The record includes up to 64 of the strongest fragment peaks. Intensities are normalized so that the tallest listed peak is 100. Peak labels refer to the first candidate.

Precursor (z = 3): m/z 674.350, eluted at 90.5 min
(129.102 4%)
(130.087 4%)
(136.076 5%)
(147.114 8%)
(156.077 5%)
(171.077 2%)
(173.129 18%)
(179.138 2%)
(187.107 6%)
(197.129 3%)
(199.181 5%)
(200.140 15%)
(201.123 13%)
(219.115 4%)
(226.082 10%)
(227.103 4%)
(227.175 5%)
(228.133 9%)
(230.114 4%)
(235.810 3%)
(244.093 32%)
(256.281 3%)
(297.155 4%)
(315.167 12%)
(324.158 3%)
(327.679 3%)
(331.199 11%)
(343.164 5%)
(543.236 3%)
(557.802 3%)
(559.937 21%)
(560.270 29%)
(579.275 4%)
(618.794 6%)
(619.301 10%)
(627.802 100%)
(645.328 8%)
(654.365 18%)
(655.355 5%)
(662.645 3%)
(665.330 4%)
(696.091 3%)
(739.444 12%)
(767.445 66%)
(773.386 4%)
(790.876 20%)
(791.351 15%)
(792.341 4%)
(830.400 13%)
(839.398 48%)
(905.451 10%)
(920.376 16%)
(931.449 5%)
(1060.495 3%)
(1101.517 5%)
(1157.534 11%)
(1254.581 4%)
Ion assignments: 147.114 y1 +K, 331.199 y3 +PS, 645.328 y7, 773.386 y9 +GA, 830.400 y10 +G, 931.449 y11 +T, 1060.495 y12 +E, 1157.534 y13 +P, 579.275 y13^2, 1254.581 y14 +P, 627.802 y14^2, 654.365 b6, 327.679 b6^2, 767.445 b7 +L, 129.102 y1-H2O, 130.087 y1-NH3, 618.794 y14-H2O^2, 739.444 a7, 199.181 internal LL-CO, 226.082 internal GGE-H2O, 227.103 internal PE, 227.175 internal LL, 244.093 internal GGE, 324.158 internal PPE
Match: ARDPTLLPPETGGAGGEAPSK [confident]
Formula: C86H141N25O31; Cleavages seen: 10 of 20; Order not fixed by the main ion series: A1-L6, G13-A14, G15-A18, P19-S20

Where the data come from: Derived from Homo sapiens. Conditions of this sample: material: colorectal tissue, microdissected cells (FFPE); clinical group: normal mucosa. Fragmentation used: HCD.